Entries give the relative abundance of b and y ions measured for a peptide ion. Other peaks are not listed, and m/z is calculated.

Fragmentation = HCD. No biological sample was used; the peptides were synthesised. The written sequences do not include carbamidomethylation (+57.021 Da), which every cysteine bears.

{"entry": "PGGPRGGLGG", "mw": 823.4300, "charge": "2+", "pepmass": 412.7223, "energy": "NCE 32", "productMz": [749.405, 727.385, 692.384, 670.363, 613.342, 579.300, 522.278, 346.696, 290.154, 212.103, 155.081, 133.061], "i": [20, 999, 100, 250, 70, 100, 10, 10, 40, 40, 80, 130], "annotation": ["b9", "y9", "b8", "y8", "y7", "b7", "b6", "b8++", "b7++", "b3", "b2", "y2"]}

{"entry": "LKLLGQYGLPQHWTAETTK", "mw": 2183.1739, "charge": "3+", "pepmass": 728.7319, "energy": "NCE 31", "productMz": [1531.754, 1368.691, 1311.669, 1211.715, 1198.585, 1101.532, 986.603, 973.474, 972.005, 915.463, 873.519, 858.921, 836.415, 830.410, 767.930, 766.381, 684.849, 674.890, 656.338, 653.434, 650.336, 599.796, 551.270, 549.288, 487.241, 478.251, 468.354, 355.270, 349.208, 248.160, 242.186, 147.113], "i": [113, 183, 70, 98, 999, 84, 225, 366, 718, 633, 113, 774, 506, 84, 42, 295, 155, 56, 84, 42, 394, 591, 28, 183, 211, 113, 127, 605, 253, 197, 746, 310], "annotation": ["y13", "y12", "y11", "b11", "y10", "y9", "b9", "y8", "y17++", "y16++", "b8", "y15++", "y7", "y14++", "b13++", "y13++", "y12++", "b12++", "y11++", "b6", "y6", "y10++", "y9++", "y5", "y8++", "y4", "b4", "b3", "y3", "y2", "b2", "y1"]}

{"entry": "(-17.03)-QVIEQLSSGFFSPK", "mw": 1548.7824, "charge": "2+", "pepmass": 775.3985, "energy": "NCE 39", "productMz": [1226.605, 1097.563, 969.504, 856.420, 769.388, 694.377, 682.356, 625.334, 581.293, 478.266, 453.234, 331.198, 324.192, 244.166, 211.108, 147.113], "i": [30, 70, 290, 609, 230, 100, 190, 70, 60, 200, 230, 679, 519, 999, 40, 220], "annotation": ["y11", "y10", "y9", "y8", "y7", "b6", "y6", "y5", "b5", "y4", "b4", "y3", "b3", "y2", "b2", "y1"]}

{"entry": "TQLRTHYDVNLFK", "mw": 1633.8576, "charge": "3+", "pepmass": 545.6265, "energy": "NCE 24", "productMz": [898.467, 767.412, 744.883, 737.405, 735.404, 703.383, 671.349, 646.841, 620.377, 614.807, 600.346, 557.786, 518.267, 508.251, 450.738, 449.737, 369.206, 294.181, 230.114, 147.113], "i": [300, 140, 180, 330, 380, 999, 649, 60, 130, 719, 40, 150, 60, 250, 180, 110, 400, 150, 260, 290], "annotation": ["y7", "y12++", "b12++", "b6", "y6", "y11++", "b11++", "y10++", "y5", "b10++", "b5", "b9++", "y8++", "b8++", "b7++", "y7++", "b6++", "y2", "b2", "y1"]}

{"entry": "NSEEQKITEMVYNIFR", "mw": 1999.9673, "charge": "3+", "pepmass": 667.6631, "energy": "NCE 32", "productMz": [1289.604, 1285.661, 1190.536, 1172.577, 1071.529, 1059.495, 943.969, 942.487, 930.453, 900.453, 835.932, 829.405, 811.446, 716.321, 712.378, 707.382, 588.226, 549.314, 530.251, 460.167, 435.271, 356.692, 331.125, 322.187, 202.082, 175.119], "i": [20, 30, 70, 160, 140, 140, 60, 230, 40, 140, 30, 80, 390, 20, 999, 80, 60, 320, 90, 20, 100, 40, 50, 110, 150, 150], "annotation": ["b11", "y10", "b10", "y9", "y8", "b9", "y15++", "y7", "b8", "y14++", "y13++", "b7", "y6", "b6", "y5", "y11++", "b5", "y4", "b9++", "b4", "y3", "y5++", "b3", "y2", "b2", "y1"]}

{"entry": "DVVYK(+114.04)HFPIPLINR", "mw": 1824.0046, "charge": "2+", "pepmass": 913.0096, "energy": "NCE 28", "productMz": [1348.785, 1213.636, 1106.647, 1003.500, 969.588, 856.431, 855.496, 822.520, 805.962, 756.428, 719.372, 674.896, 612.383, 477.234, 402.246, 314.171, 289.162, 215.103, 175.119], "i": [90, 200, 629, 509, 509, 280, 130, 999, 270, 370, 100, 160, 380, 70, 50, 210, 80, 80, 80], "annotation": ["y10", "b9", "y9", "b7", "y8", "b6", "y13++", "y7", "y12++", "y11++", "b5", "y10++", "y5", "b4", "y3", "b3", "y2", "b2", "y1"]}

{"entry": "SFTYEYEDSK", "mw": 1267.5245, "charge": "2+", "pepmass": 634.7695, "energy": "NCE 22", "productMz": [1034.431, 933.384, 791.325, 770.320, 641.278, 628.261, 591.253, 517.719, 499.219, 478.214, 467.195, 349.172, 336.155, 235.108, 234.145, 147.113], "i": [999, 529, 20, 420, 330, 50, 60, 350, 30, 100, 30, 80, 400, 919, 190, 30], "annotation": ["y8", "y7", "b6", "y6", "y5", "b5", "y9++", "y8++", "b4", "y4", "y7++", "y3", "b3", "b2", "y2", "y1"]}

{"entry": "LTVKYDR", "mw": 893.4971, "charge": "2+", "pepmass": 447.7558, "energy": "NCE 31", "productMz": [781.420, 720.393, 680.373, 605.366, 581.304, 453.209, 391.214, 340.690, 291.156, 290.146, 215.139, 175.119], "i": [320, 20, 849, 10, 999, 649, 589, 280, 210, 70, 280, 350], "annotation": ["y6", "b6", "y5", "b5", "y4", "y3", "y6++", "y5++", "y4++", "y2", "b2", "y1"]}

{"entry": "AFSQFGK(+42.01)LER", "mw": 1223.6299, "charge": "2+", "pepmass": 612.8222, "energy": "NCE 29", "productMz": [1006.532, 919.500, 791.441, 644.373, 587.351, 581.272, 577.304, 503.769, 460.253, 434.203, 417.246, 396.224, 306.145, 304.162, 219.113, 175.119], "i": [589, 180, 999, 699, 70, 40, 30, 70, 40, 50, 140, 50, 70, 90, 330, 100], "annotation": ["y8", "y7", "y6", "y5", "y4", "b5", "y9++", "y8++", "y7++", "b4", "y3", "y6++", "b3", "y2", "b2", "y1"]}

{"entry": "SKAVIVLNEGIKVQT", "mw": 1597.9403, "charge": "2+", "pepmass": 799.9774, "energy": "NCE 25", "productMz": [1383.821, 1351.831, 1312.783, 1252.762, 1213.715, 1124.667, 1100.631, 1011.583, 1001.563, 954.562, 888.479, 825.519, 774.436, 740.448, 711.476, 676.419, 645.393, 626.885, 598.392, 588.372, 499.324, 475.287, 386.240, 347.193, 287.171, 248.124, 216.134, 120.066], "i": [240, 310, 130, 110, 450, 330, 619, 80, 559, 180, 340, 60, 100, 999, 300, 290, 250, 80, 519, 50, 440, 480, 410, 140, 150, 390, 360, 60], "annotation": ["y13", "b13", "y12", "b12", "y11", "b11", "y10", "b10", "y9", "b9", "y8", "b8", "y7", "b14++", "b7", "b13++", "y6", "b12++", "b6", "y5", "b5", "y4", "b4", "y3", "b3", "y2", "b2", "y1"]}

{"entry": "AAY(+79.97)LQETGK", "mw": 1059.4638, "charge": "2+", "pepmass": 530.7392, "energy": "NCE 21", "productMz": [989.434, 918.397, 914.366, 857.344, 756.296, 675.367, 627.254, 562.283, 499.195, 495.221, 459.702, 434.225, 386.111, 305.182, 204.134, 147.113, 143.081], "i": [60, 999, 20, 60, 110, 430, 150, 370, 240, 709, 60, 290, 500, 220, 130, 40, 450], "annotation": ["y8", "y7", "b8", "b7", "b6", "y6", "b5", "y5", "b4", "y8++", "y7++", "y4", "b3", "y3", "y2", "y1", "b2"]}

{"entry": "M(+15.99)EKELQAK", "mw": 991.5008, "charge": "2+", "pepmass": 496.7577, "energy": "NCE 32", "productMz": [846.403, 845.473, 775.365, 716.430, 647.307, 588.335, 534.223, 459.293, 358.719, 346.208, 277.085, 218.150, 147.113], "i": [170, 140, 150, 529, 220, 579, 90, 300, 90, 120, 190, 609, 999], "annotation": ["b7", "y7", "b6", "y6", "b5", "y5", "b4", "y4", "y6++", "y3", "b2", "y2", "y1"]}

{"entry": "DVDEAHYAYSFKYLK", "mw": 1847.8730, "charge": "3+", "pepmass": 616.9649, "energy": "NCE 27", "productMz": [1182.619, 1019.556, 948.519, 901.369, 817.896, 785.456, 760.383, 695.861, 660.343, 423.260, 330.130, 260.197, 215.103, 147.113], "i": [40, 50, 40, 30, 999, 40, 120, 110, 100, 10, 40, 20, 150, 40], "annotation": ["y9", "y8", "y7", "b8", "y13++", "y6", "y12++", "y11++", "y10++", "y3", "b3", "y2", "b2", "y1"]}